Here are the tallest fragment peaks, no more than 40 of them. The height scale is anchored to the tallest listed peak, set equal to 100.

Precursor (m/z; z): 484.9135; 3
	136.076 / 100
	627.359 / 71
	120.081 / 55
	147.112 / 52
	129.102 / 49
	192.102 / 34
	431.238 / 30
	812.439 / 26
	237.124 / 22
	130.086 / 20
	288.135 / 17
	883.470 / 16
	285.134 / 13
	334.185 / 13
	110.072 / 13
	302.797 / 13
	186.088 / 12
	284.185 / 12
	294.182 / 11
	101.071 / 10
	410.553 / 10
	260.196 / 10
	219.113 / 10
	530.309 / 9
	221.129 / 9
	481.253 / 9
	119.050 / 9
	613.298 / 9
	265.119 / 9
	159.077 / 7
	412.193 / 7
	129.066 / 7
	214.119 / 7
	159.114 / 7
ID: YTGTFAGQPVHFK (99%)
Modifications: none
Chemical formula: C69H97N17O18
Mass error: -0.7 ppm
Explained intensity: 80%
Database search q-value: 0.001
Protein match: DNA topoisomerase 3-beta-1 (Top3b, Q9Z321)
Taxon: Mus musculus
Precursor neutral mass: 1451.719 Da
Explained peaks:
y1 147.11
y2 294.18
y3 431.24
y4 530.31
y5 627.36
y7 812.44
y8 883.47
b2 265.12
y1-H2O 129.10
y1-NH3 130.09
a2 237.12
internal AG 129.07
internal TG 159.08
internal GQ 186.09
internal FA 219.11
internal HF 285.13
internal PVH 334.19
internal PVHF 481.25
imm. Q 101.07
imm. H 110.07
imm. F 120.08
imm. Y 136.08

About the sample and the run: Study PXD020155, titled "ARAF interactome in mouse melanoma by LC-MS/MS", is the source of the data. The sample was taken from Mus musculus. Recorded for this sample: strain: NRAS-mutated mouse melanoma cells; material: cultured melanoma cells; medium: HAM F-12 with 10% fetal bovine serum; extract: anti-ARAF immunoprecipitation, on-bead tryptic digest. Proteolytic enzyme: trypsin. Measured on Q Exactive HF-X (HCD).